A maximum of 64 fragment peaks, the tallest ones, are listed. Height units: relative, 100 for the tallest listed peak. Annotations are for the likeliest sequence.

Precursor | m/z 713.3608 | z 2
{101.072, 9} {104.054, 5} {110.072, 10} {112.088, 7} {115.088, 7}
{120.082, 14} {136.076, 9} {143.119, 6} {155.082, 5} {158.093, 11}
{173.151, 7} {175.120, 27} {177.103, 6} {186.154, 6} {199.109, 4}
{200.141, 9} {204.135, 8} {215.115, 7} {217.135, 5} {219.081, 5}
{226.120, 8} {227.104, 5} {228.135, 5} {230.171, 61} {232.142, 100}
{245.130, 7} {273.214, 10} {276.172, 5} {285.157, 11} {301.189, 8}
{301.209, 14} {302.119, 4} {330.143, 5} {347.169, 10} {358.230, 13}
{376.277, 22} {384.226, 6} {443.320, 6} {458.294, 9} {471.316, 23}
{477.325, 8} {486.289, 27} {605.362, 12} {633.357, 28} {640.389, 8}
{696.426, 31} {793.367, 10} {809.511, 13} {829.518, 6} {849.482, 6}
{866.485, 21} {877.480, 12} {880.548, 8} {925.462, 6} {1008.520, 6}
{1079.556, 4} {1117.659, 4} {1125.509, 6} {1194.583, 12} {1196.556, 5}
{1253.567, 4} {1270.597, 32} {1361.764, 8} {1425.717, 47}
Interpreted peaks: y1 +R = 175.120; y2 +G = 232.142; y3 +N(deam) = 347.169; y7 = 793.367; y10 +GQF = 1125.509; b1 +(tmt)-A = 301.209; b2 +G = 358.230; b3 +Q = 486.289; b4 +F = 633.357; b6 +PF = 877.480; b7 +M = 1008.520; b8 +A = 1079.556; b9 +N(deam) = 1194.583; y1-NH3 = 158.093; y2-NH3 = 215.115; y3-NH3 = 330.143; a1 = 273.214; a3 = 458.294; a4 = 605.362; a6 = 849.482; precursor = 1425.717; immonium Q = 101.072; immonium M = 104.054; immonium R-NH3 = 112.088; immonium F = 120.082; intact tag = 230.171
Match: (tmt)-AGQFPFMAN(deam)GR
Estimated confidence: 99%
Mods: a TMT 6/10/11-plex tag on the N-terminus and deamidation on N9; Theoretical neutral mass: 1424.7074 Da; Error: -0.2 ppm; Explained intensity: 57%; Bond coverage: 9 of 10; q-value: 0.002; From protein: Dihydrolipoyl dehydrogenase (odhL, P52992); Protein positions: 384-394; Observed mass: 1424.707 Da

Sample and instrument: The specimen is from Cupriavidus necator H16. Experimental condition: strain: H16; material: cells. The digesting enzyme was trypsin. Instrument: Q Exactive. Fragment m/z values are singly charged equivalents where a charge could be assigned, and as recorded otherwise.